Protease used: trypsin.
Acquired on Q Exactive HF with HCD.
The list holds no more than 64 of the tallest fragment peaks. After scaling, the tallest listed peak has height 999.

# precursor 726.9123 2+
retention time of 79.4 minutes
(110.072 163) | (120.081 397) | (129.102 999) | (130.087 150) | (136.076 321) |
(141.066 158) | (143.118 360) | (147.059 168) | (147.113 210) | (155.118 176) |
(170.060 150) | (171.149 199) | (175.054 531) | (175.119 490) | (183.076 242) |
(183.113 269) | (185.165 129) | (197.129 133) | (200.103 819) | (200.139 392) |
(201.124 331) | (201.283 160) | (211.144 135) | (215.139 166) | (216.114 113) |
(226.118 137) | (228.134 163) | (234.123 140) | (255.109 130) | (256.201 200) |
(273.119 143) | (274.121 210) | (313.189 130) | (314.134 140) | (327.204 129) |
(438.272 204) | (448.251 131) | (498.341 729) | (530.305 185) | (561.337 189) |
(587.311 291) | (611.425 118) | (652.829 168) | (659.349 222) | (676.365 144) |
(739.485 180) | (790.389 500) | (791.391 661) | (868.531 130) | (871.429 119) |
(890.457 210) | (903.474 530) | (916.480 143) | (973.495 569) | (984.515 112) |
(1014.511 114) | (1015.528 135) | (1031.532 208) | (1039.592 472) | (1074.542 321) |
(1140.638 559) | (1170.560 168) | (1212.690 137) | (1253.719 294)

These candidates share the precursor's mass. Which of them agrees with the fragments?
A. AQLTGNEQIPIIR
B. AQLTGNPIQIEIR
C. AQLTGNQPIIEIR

A.

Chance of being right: 99%
Peak assignments:
| m/z | ion |
|---|---|
| 200.103 | b2 |
| 498.341 | y4 |
| 1140.638 | y10 |
| 175.119 | y1 |
| 1039.592 | y9 |
| 1253.719 | y11 |
| 183.076 | b2-NH3 |
| 739.485 | y6 |
| 273.119 | TGN internal |
| 313.189 | b3 |
| 255.109 | TGN-H2O internal |
| 868.531 | y7 |
| 611.425 | y5 |